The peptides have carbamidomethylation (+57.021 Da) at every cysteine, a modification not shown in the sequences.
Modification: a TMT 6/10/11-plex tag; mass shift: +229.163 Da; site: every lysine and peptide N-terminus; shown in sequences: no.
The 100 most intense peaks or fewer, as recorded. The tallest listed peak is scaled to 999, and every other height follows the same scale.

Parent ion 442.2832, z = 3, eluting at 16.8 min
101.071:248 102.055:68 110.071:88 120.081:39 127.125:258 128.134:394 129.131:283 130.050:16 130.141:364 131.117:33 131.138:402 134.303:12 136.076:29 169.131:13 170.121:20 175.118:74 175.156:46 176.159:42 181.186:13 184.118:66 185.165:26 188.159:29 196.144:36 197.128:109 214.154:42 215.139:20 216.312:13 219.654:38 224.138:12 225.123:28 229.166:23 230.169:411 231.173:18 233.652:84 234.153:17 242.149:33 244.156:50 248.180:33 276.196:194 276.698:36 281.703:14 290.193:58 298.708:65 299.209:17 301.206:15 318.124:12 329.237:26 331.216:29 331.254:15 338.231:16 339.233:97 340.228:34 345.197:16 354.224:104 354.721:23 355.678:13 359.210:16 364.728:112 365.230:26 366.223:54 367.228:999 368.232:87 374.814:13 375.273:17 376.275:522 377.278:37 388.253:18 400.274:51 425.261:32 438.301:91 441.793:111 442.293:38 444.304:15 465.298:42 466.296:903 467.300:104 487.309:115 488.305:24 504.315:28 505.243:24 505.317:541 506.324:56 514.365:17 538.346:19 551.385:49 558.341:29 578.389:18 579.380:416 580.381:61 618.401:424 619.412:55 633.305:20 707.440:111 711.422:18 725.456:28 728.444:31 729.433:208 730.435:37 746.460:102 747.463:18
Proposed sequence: HVIQLEK (prob. 0.99)
Modified residues: only the fixed ones
Elemental formula: C55[13C]8H107N13[15N]2O15
Explained intensity: 81%
Cleavages seen: 6 of 6
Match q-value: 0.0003
From protein: Chromosome 1 open reading frame 174 (C1orf174, F1P3V9)
Position in protein: 78-84
Species: Gallus gallus
Order taken from the database: none
Peak labels: 376.275 (y1+); 505.317 (y2+); 618.401 (y3+); 746.460 (y4+); 367.228 (b1+); 184.118 (b1++); 466.296 (b2+); 233.652 (b2++); 579.380 (b3+); 290.193 (b3++); 707.440 (b4+); 354.224 (b4++); 487.309 (y2-H2O+); 244.156 (y2-H2O++); 728.444 (y4-H2O+); 729.433 (y4-NH3+); 364.728 (y4-H2O++); 339.233 (a1+); 438.301 (a2+); 551.385 (a3+); 214.154 (internal IQ-CO); 242.149 (internal IQ); 101.071 (imm Q); 102.055 (imm E); 110.071 (imm H); 230.169 (whole tag); 127.125 (reporter ion); 128.134 (reporter ion); 129.131 (reporter ion); 130.141 (reporter ion); 131.138 (reporter ion); 231.173 (whole tag 13C); 234.153 (b2++ 13C); 365.230 (y4-H2O++ 13C); 368.232 (b1+ 13C); 377.278 (y1+ 13C); 467.300 (b2+ 13C); 506.324 (y2+ 13C); 580.381 (b3+ 13C); 730.435 (y4-NH3+ 13C); 747.463 (y4+ 13C)

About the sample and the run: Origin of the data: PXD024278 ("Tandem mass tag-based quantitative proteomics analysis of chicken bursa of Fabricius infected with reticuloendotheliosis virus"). Species of origin: Gallus gallus. Sample conditions: strain: specific-pathogen-free chicken; material: bursa of Fabricius; fraction: 5. Proteolysis: trypsin. Acquisition details: instrument Q Exactive Plus, fragmentation HCD.